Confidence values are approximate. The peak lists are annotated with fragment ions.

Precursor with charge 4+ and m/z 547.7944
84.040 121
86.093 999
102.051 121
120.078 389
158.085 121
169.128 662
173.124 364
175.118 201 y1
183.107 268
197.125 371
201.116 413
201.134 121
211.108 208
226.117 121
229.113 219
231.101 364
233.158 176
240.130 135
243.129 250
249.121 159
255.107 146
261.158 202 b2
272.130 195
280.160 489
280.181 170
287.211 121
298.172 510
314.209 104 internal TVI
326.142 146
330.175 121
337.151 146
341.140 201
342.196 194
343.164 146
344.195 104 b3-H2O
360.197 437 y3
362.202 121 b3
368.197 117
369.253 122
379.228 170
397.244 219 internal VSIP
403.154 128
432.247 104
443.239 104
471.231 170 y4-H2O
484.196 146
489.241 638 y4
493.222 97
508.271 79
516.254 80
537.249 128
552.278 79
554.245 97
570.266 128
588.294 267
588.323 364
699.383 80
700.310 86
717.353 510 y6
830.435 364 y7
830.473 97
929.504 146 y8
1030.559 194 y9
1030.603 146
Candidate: IFTEDGVSIPVTVIEVEANR (confidence 0.90)
Modified residues: none
Formula: C97H158N24O33
Explained intensity: 24%
Backbone bonds with an ion: 9 of 19
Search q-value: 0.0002
Protein match: Large ribosomal subunit protein uL3 (rplC, A6TEX2)
Residues: 14-33
Protein's organism: Klebsiella pneumoniae
Measured neutral mass: 2187.148 Da
Stretches of unproven order: I1-F2, E4-V11, E15-V16, A18-N19

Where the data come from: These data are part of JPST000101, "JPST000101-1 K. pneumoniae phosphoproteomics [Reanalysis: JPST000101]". Sample: Klebsiella pneumoniae. Sample details: extract: phosphopeptide enrichment. The proteins were cleaved with trypsin. The instrument was TripleTOF 5600.